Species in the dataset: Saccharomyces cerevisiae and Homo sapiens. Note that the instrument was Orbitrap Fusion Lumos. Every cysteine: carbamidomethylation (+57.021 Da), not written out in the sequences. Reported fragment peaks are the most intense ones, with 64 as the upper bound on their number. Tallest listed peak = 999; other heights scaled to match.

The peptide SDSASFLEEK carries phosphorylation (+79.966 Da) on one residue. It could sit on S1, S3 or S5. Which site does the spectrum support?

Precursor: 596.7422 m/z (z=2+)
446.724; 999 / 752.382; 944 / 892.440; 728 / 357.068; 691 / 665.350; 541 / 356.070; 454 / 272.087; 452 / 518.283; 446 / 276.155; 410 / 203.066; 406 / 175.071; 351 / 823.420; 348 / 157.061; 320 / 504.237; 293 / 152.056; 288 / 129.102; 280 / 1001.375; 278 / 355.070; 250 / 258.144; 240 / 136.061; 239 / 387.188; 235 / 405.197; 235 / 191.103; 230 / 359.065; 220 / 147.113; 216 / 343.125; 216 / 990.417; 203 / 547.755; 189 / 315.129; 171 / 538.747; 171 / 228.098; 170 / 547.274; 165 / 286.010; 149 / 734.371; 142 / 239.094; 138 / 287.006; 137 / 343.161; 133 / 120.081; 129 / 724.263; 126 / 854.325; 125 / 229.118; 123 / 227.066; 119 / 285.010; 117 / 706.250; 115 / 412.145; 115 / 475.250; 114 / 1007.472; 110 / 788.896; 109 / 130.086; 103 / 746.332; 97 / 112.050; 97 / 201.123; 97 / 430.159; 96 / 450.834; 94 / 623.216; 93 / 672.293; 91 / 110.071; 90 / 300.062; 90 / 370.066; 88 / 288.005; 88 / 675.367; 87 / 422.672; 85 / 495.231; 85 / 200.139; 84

The modification is located at S3, i.e. SDS(ph)ASFLEEK. Supporting ion data: b2 at 203.066 and y8 at 990.417. Fit: S3, not S1. Modification at S3 explains b3 at 370.066, y6 at 752.382 and y7 at 823.420; modification at S5 does not.

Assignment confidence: secure
Peak assignments: 147.113 y1, 276.155 y2, 405.197 y3, 518.283 y4, 665.350 y5, 752.382 y6, 823.420 y7, 990.417 y8, 203.066 b2, 370.066 b3, 129.102 y1-H2O, 130.086 y1-NH3, 258.144 y2-H2O, 387.188 y3-H2O, 734.371 y6-H2O, 892.440 y8-H3PO4, 446.724 y8-H3PO4^2, 1007.472 y9-H3PO4, 504.237 y9-H3PO4^2, 272.087 b3-H3PO4, 343.125 b4-H3PO4, 430.159 b5-H3PO4, 175.071 a2, 547.755 prec-H3PO4^2, 120.081 immonium F